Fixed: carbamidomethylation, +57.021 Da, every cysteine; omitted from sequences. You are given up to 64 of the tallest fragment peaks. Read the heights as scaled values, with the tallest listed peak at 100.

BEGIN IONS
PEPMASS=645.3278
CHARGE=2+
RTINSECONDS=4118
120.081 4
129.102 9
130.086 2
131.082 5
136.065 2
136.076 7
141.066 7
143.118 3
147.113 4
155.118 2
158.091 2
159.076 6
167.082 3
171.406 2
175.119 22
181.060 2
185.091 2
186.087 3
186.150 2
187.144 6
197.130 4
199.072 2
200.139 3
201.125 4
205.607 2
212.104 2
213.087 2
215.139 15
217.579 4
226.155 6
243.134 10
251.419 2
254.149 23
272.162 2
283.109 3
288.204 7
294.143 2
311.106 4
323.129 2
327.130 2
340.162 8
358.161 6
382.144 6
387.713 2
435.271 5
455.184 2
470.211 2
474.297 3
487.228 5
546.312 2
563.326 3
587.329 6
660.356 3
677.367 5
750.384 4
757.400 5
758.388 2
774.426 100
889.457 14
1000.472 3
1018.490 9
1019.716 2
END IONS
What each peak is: {"120.081": "imm(F)", "131.082": "a2", "141.066": "b2-H2O", "158.091": "y1-NH3", "159.076": "b2", "175.119": "y1", "185.091": "internal DP-CO", "187.144": "internal TL-CO", "197.130": "internal TL-H2O", "212.104": "internal PN", "213.087": "internal DP", "215.139": "internal TL", "243.134": "internal LE", "254.149": "b3-H2O", "272.162": "b3", "288.204": "y2", "327.130": "internal DPN", "340.162": "internal PNQ", "358.161": "internal LED", "387.713": "y6++", "435.271": "y3", "487.228": "internal PNQF", "546.312": "y4-NH3", "563.326": "y4", "660.356": "y5-NH3", "677.367": "y5", "757.400": "y6-NH3", "774.426": "y6", "889.457": "y7", "1000.472": "y8-H2O", "1018.490": "y8"}
Proposed peptide: GTLEDPNQFIR
Certainty: firm, 99%
Chemical formula: C56H88N16O19 | Precursor error: -0.1 ppm | Explained intensity: 75% | Cleavages seen: 9 of 10 | Neutral mass: 1288.641 Da

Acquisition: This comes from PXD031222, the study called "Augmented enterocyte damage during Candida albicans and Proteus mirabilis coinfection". The study's record names Candida albicans and Proteus mirabilis HI4320. The digesting enzyme was trypsin. The experiment used Q Exactive HF as its mass spectrometer.